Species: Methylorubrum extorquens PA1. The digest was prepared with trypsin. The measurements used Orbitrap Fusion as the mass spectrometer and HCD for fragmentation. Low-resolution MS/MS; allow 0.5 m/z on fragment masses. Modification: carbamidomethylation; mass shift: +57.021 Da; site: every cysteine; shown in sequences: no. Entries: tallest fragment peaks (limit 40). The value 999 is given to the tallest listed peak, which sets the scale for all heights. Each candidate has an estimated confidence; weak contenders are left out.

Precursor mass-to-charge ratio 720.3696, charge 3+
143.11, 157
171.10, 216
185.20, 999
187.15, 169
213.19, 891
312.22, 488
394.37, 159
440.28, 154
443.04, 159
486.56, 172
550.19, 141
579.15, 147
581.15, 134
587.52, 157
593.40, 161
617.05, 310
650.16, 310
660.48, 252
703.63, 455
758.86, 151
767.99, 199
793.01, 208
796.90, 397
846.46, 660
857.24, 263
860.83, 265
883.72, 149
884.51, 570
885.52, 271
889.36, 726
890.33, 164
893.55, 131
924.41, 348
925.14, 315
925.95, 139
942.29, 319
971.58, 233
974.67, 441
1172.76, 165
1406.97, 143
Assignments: {"y6++": 394.37, "y7+": 884.51, "y7++": 443.04, "y8+": 971.58, "y12++": 703.63, "y13++": 767.99, "y15++": 860.83, "y16++": 889.36, "y17++": 924.41, "y17+++": 617.05, "b2+": 213.19, "b3+": 312.22, "b5+": 440.28, "y13-H2O++": 758.86, "a2+": 185.20, "y7+ M+1": 885.52}
Putative peptide: VIVAGGQESM[Oxidation]SLSPHAQYLR - 99%
Modifications: oxidation on M10
Backbone bonds with an ion: 9 of 19
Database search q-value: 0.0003
Stretches of unproven order: V1-I2, G6-Q7, S9-L12, H15-R20